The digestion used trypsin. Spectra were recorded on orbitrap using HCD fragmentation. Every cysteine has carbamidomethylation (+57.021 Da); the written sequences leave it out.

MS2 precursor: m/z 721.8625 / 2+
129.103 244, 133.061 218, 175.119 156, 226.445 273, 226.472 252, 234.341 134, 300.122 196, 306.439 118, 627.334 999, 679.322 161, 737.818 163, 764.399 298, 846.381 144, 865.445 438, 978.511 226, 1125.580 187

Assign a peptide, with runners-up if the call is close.
TSEFLTHPAFHR
Chance of being right: 0.99

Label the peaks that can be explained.
y1 (175.119), b3-H2O (300.122), y5 (627.334), b6 (679.322), y6 (764.399), y7 (865.445), y8 (978.511), y9 (1125.580)